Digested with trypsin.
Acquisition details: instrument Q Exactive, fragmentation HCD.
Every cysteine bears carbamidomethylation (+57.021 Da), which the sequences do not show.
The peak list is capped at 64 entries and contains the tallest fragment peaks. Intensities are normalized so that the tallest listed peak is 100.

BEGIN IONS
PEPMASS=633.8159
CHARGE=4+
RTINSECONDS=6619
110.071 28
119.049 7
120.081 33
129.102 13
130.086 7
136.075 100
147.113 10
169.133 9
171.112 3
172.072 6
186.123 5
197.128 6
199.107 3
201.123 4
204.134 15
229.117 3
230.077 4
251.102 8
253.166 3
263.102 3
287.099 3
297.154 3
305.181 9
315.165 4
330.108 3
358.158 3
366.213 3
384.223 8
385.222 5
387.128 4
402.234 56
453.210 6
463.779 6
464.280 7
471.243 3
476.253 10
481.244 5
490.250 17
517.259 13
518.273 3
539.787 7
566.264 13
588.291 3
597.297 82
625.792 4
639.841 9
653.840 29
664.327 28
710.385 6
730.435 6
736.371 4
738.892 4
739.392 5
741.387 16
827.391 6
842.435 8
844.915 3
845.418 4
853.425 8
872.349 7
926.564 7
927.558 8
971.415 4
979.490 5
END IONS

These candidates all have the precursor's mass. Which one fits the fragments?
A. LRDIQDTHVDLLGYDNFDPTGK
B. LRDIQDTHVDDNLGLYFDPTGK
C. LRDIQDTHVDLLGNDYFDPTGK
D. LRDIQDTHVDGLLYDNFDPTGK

C: LRDIQDTHVDLLGNDYFDPTGK. Matches among the b and y ions: 16 for A, 15 for B, 18 for C and 14 for D.

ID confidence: confident
Marked peaks:
- y1, 147.113
- y2, 204.134
- y3, 305.181
- y4, 402.234
- y5, 517.259
- y6, 664.327
- y7, 827.391
- b3, 385.222
- b6, 741.387
- b7, 842.435
- b8, 979.490
- b8++, 490.250
- b9++, 539.787
- b10++, 597.297
- b11++, 653.840
- b12++, 710.385
- b13++, 738.892
- b15++, 853.425
- y1-H2O, 129.102
- y1-NH3, 130.086
- y2-H2O, 186.123
- y4-H2O, 384.223
- b2-NH3, 253.166
- b8-H2O++, 481.244
- b10-H2O++, 588.291
- b15-NH3++, 844.915
- LG internal, 171.112
- GN internal, 172.072
- PT internal, 199.107
- DI-CO internal, 201.123
- DI internal, 229.117
- ND internal, 230.077
- FD internal, 263.102
- GND internal, 287.099
- DTHV internal, 453.210
- imm(H), 110.071
- imm(F), 120.081
- imm(Y), 136.075
- b13++ isotope, 739.392
- b15-NH3++ isotope, 845.418